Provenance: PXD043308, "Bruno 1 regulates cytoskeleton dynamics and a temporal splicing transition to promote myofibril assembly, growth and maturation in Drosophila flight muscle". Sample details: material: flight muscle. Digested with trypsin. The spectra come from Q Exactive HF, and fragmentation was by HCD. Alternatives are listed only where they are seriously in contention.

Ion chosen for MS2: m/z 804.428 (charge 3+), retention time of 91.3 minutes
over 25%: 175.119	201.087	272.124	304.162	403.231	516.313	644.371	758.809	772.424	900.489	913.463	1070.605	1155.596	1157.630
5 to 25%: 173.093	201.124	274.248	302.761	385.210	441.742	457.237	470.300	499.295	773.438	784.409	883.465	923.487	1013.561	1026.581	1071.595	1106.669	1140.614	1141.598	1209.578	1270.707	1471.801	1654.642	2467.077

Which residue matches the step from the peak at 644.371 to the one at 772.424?
For a gap of 128.053, the match is glutamine (Q), with residue mass 128.059.

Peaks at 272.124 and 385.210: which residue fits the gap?
Here the gap is 113.086, a match for leucine or isoleucine (L/I) with its residue mass of 113.084.

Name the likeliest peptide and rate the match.
AEALINSIEAEISGIQQQLVER [99%]

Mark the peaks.
173.093 -> a2, 175.119 -> y1, 201.087 -> b2, 201.124 -> int. SI, 272.124 -> b3, 304.162 -> y2, 385.210 -> b4, 403.231 -> y3, 441.742 -> y7-18^2, 499.295 -> y4-17, 516.313 -> y4, 644.371 -> y5, 772.424 -> y6, 883.465 -> y7-17, 900.489 -> y7, 923.487 -> b9-18, 1013.561 -> y8, 1070.605 -> y9, 1140.614 -> y10-17, 1157.630 -> y10, 1270.707 -> y11

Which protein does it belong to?
AaRS-interacting multifunctional protein 1 (AIMP1, A1Z7K8), residues 43 to 64.

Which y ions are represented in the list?
y1, y2, y3, y4, y5, y6, y7, y8, y9, y10 and y11.